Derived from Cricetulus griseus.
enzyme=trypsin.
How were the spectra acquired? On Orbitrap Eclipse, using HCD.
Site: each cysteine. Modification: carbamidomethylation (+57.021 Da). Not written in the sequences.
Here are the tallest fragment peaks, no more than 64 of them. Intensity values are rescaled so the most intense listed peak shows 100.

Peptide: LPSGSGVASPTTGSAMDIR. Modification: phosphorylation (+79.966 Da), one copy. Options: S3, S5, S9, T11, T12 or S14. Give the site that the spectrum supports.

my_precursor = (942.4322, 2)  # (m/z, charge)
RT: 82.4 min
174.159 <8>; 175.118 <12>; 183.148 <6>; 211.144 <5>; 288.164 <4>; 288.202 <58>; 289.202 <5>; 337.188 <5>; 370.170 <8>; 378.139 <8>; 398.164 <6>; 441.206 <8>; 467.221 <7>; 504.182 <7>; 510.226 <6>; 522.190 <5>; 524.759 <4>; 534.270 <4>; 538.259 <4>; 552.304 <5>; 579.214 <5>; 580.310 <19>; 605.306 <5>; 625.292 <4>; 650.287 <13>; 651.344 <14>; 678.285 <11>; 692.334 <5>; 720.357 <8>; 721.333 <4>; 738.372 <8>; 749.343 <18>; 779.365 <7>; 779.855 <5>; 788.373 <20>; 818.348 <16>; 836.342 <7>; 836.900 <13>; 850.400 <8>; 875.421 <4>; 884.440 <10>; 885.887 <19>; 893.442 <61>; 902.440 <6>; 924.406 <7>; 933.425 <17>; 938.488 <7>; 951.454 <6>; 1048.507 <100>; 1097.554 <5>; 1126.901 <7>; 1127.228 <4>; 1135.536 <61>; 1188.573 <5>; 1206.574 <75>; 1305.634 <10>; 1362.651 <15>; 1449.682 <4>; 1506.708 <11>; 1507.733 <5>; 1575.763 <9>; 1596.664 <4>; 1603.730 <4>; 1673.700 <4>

S3 is the site: LPS[Phospho]GSGVASPTTGSAMDIR. A fit to b3 at 378.139, y15 at 1449.682 and y16 at 1506.708 is obtained with S3 and not with S5. The ion evidence from y11 at 1135.536, y12 at 1206.574 and y14 at 1362.651 matches a modified S3 and not a modification on S9. Ion evidence (y10 at 1048.507, y11 at 1135.536 and y12 at 1206.574) fits S3, not T11.

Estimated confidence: 98%
Interpreted peaks:
mz,ion
175.118,y1
183.148,a2
211.144,b2
288.202,y2
337.188,b4-H3PO4
378.139,b3
467.221,y9-H2O++
504.182,b5-H2O
522.190,b5
524.759,y10++
534.270,y4
579.214,b6
580.310,b7-H3PO4
605.306,y5
650.287,a7
651.344,b8-H3PO4
678.285,b7
692.334,y6
738.372,b9-H3PO4
788.373,y17-H3PO4++
818.348,b9-H2O
836.342,b9
836.900,y18-H3PO4++
850.400,y8
885.887,y18++
893.442,p-H3PO4++
933.425,b10
951.454,y9
1048.507,y10
1135.536,y11
1188.573,y12-H2O
1206.574,y12
1305.634,y13
1362.651,y14
1449.682,y15
1506.708,y16
1575.763,y17-H3PO4
1596.664,b17
1673.700,y17